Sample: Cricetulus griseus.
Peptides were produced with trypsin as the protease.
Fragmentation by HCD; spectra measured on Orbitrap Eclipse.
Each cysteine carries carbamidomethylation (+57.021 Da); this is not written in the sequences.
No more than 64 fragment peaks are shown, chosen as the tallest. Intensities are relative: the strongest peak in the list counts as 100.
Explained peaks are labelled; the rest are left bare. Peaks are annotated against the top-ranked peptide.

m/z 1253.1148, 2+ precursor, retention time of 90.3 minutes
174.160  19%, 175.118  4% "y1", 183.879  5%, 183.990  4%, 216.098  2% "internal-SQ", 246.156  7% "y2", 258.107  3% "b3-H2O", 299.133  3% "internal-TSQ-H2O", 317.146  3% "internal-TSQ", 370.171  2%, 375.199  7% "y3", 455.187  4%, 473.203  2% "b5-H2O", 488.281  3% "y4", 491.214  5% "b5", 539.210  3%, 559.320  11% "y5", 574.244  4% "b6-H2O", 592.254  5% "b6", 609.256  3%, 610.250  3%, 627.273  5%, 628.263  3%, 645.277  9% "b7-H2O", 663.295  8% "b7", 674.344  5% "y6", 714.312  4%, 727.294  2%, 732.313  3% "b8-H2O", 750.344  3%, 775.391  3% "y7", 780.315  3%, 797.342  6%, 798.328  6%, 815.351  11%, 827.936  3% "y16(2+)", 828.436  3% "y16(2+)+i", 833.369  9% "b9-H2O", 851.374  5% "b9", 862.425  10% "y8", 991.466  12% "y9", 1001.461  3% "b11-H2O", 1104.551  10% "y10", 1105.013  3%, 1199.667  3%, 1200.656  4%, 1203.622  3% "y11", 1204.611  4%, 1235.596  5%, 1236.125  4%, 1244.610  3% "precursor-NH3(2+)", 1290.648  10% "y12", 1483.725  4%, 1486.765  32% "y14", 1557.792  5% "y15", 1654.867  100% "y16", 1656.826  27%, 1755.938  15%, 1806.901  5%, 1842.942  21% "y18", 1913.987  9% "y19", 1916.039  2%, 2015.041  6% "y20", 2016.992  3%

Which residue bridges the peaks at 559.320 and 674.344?
The gap amounts to 115.024; the matching residue is aspartate (D) at residue mass 115.027.

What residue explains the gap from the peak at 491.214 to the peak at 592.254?
Taking the difference yields 101.040, in agreement with threonine (T), residue mass 101.048.

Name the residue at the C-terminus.
Arginine, symbol R.

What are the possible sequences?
{"SSTSQTASTPAPVSVIESTDAIEAR": "very strong"}